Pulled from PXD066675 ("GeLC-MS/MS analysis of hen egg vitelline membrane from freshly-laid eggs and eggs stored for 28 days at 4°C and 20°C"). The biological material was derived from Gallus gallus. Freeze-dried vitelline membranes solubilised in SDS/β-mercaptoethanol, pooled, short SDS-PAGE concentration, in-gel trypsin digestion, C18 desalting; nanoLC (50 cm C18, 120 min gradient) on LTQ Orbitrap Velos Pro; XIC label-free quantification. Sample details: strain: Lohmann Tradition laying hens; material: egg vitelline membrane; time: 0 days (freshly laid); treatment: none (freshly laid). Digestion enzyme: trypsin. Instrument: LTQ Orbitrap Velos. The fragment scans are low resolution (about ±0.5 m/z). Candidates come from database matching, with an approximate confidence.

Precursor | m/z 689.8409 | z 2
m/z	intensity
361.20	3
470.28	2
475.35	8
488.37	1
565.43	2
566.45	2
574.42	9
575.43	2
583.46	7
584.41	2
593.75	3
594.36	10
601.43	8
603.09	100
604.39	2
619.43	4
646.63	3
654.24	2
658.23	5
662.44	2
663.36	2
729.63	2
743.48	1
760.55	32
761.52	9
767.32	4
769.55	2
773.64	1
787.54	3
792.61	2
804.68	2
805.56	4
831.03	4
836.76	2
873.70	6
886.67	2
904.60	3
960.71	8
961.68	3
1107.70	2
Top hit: SSPFSIWVNGER
Probability correct: 0.99
Modified residues: none
Molecular formula: C62H91N17O19
Calculated mass: 1377.6677 Da
Mass error: -0.3 ppm
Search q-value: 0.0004
Order not shown by the fragments: P3-F4, G10-R12
Matched peaks:
m/z 361.20: y3
m/z 475.35: y4
m/z 488.37: b5-H2O
m/z 574.42: y5
m/z 575.43: y5 M+1
m/z 601.43: b6-H2O
m/z 603.09: y10 2+
m/z 619.43: b6
m/z 646.63: y11 2+
m/z 743.48: y6-NH3
m/z 760.55: y6
m/z 761.52: y6 M+1
m/z 787.54: b7-H2O
m/z 805.56: b7
m/z 873.70: y7
m/z 886.67: b8-H2O
m/z 904.60: b8
m/z 960.71: y8
m/z 961.68: y8 M+1